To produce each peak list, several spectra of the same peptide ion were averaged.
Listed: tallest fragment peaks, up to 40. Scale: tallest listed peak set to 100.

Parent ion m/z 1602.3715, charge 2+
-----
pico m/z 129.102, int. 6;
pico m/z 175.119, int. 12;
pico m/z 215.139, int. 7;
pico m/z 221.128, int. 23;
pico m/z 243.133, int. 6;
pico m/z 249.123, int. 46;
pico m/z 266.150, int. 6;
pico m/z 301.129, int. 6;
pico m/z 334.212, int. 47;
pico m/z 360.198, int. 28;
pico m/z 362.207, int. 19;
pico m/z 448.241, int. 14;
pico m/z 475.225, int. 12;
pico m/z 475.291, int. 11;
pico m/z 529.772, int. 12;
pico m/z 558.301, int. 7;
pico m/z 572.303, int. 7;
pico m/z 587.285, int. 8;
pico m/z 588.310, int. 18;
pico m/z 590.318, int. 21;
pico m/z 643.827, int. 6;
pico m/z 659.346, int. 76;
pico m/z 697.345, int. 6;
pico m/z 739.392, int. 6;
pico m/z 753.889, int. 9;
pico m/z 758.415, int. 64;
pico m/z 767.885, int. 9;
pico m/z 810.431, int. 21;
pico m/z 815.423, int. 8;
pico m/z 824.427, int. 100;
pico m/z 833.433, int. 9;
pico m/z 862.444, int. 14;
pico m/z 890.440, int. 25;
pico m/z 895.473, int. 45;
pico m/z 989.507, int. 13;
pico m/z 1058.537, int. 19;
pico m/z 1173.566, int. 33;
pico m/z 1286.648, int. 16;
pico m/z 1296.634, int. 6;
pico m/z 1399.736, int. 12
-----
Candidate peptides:
- GIPVRERLLLSEAC[+57.0215]PLILDYHVALDNAR [90%]
Modified residues: carbamidomethylation on C14 | Elemental formula: C142H235N41O41S | Theoretical neutral mass: 3202.7285 Da
Fragment annotation: 175.119 = y1 | 301.129 = int(YH) | 360.198 = y3 | 475.225 = y4 | 588.310 = y5 | 659.346 = y6 | 758.415 = y7 | 895.473 = y8 | 1058.537 = y9 | 1173.566 = y10 | 1286.648 = y11 | 1399.736 = y12

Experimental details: Source species: Escherichia coli. Precursors were fragmented using HCD.